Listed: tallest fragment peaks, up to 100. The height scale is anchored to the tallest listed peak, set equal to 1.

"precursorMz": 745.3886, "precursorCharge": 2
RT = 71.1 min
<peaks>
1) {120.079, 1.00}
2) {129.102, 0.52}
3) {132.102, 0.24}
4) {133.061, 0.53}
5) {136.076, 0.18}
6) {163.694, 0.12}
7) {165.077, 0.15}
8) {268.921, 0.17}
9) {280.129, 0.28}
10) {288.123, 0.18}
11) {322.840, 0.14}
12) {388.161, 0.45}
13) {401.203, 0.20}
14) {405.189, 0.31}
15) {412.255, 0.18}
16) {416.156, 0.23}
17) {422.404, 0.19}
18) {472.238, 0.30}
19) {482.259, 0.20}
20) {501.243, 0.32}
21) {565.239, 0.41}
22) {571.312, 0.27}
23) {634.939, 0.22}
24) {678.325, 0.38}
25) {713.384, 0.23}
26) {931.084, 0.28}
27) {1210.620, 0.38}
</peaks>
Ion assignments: F immonium 120.079; y1 133.061; y2 280.129; b4 401.203; int AVQI 412.255; b5 472.238; y6 565.239; b6 571.312; y7 678.325; b13 1210.620
Suggested sequence: LATDAVQILGGNGFN, 0.99
Chemical formula: C65H104N18O22 | Calculated monoisotopic mass: 1488.7573 Da | Precursor error: +3.6 ppm | Intensity explained: 49% | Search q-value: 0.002 | From protein: Medium-chain specific acyl-CoA dehydrogenase, mitochondrial (ACADM, P11310) | Order taken from the database: L1-D4, Q7-I8, G10-G13

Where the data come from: The sample was taken from Homo sapiens. Sample conditions: strain: C1R.B*07:02; material: B-lymphoblastoid cells; genotype: transfected with HLA-B*07:02; treatment: uninfected; extract: HLA class I peptides immunopurified with W6/32 antibody; fraction: pool 3. Was there a digestion step? No, the peptides were measured without protease treatment. These spectra were measured on Q Exactive.